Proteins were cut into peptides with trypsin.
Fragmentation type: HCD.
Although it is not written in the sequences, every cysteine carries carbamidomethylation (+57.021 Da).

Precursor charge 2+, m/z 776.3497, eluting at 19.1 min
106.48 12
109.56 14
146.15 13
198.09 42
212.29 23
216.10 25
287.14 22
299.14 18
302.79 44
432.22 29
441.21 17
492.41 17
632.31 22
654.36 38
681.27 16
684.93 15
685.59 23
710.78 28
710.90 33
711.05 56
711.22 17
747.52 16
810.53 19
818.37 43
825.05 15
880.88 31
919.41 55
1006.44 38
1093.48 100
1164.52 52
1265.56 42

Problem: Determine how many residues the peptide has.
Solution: The peptide has 17 residues.

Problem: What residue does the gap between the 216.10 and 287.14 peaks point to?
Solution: Measured gap 71.04 versus residue mass 71.04: a match to alanine (A).

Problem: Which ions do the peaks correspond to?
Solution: 432.22 [y4]; 632.31 [y6 +AE]; 818.37 [y8 +GE]; 919.41 [y9 +T]; 1006.44 [y10 +S]; 1093.48 [y11 +S]; 1164.52 [y12 +A]; 1265.56 [y13 +T]; 216.10 [b3 +GSA]; 287.14 [b4 +A]; 198.09 [b3-H2O]; 441.21 [b6-H2O]

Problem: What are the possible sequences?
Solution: GSAATASSTGEAEGAER
ID confidence: confident, 99%